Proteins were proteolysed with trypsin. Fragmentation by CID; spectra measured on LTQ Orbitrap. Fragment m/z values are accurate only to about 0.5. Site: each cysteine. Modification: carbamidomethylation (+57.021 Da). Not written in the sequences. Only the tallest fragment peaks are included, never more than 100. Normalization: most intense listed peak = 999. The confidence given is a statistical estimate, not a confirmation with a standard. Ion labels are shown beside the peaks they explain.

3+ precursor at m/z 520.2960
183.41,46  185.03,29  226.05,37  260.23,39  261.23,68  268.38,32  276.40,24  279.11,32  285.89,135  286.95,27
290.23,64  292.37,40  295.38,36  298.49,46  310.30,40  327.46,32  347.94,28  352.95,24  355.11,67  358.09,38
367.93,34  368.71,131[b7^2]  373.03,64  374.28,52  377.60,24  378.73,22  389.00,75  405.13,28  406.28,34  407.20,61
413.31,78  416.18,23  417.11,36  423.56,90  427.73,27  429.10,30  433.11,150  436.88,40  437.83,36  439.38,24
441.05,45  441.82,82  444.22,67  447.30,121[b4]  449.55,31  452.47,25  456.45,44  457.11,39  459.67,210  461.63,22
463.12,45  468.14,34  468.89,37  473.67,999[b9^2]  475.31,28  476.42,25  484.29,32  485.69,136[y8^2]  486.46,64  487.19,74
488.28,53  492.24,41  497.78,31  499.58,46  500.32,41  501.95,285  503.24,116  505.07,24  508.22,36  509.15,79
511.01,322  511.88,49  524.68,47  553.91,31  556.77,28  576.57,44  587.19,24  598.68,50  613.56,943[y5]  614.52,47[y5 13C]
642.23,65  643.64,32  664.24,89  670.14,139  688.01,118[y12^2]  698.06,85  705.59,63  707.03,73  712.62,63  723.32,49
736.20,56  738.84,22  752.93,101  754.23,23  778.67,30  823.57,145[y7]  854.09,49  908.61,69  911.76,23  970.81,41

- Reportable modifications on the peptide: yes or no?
  Yes, modified as follows: oxidation on M7.

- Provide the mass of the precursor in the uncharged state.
  Evaluating 3 × (m/z − 1.00728) gives 1557.866 Da.

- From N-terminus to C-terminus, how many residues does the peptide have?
  14 residues in total.

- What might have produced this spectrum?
  * IAYVAAM[Oxidation]PIPEVIR | 0.95

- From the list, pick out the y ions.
  y5, y7, y8 and y12.

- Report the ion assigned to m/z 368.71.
  Identity of m/z 368.71: b7^2 - the first 7 residues (IAYVAAM), charge 2+.

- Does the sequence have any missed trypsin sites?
  Count: 0.